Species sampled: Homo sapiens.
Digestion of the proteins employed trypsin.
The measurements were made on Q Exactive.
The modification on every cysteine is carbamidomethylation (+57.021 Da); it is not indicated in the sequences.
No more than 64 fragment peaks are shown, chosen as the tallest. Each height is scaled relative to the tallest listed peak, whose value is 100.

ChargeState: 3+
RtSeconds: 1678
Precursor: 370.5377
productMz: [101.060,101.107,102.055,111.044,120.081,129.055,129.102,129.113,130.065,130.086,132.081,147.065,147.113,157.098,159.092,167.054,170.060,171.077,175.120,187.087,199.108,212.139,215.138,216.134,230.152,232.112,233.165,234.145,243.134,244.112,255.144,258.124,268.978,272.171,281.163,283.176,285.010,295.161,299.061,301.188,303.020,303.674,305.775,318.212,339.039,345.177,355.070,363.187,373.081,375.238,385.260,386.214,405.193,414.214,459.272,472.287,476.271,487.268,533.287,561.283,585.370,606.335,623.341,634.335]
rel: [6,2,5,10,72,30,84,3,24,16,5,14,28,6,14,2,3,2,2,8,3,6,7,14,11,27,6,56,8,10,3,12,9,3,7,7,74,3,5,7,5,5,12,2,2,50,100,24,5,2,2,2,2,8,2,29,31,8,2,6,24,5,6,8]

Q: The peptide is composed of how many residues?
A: 9 amino acid residues.

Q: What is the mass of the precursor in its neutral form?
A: Applying (m/z − 1.00728) × 3 yields 1108.591 Da.

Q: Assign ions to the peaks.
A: y1 147.113 | y2 234.145 | y3 363.187 | y4 476.271 | y5 623.341 | b2 230.152 | b3 301.188 | b4 487.268 | b5 634.335 | y1-H2O 129.102 | y1-NH3 130.086 | y2-H2O 216.134 | y3-H2O 345.177 | b2-H2O 212.139 | b3-H2O 283.176 | a4 459.272 | internal AWF 405.193 | internal KAWF 533.287 | imm K 101.107 | imm E 102.055 | imm F 120.081 | imm W 159.092

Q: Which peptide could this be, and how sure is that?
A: TKAWFLESK, 0.99

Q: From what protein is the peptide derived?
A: Apolipoprotein C-IV (APOC4, P55056), residues 97 to 105.

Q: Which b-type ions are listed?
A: b2, b3, b4 and b5.

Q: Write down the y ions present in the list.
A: y1, y2, y3, y4 and y5.

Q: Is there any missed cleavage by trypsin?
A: Cleavage did not occur after K2; the total is 1.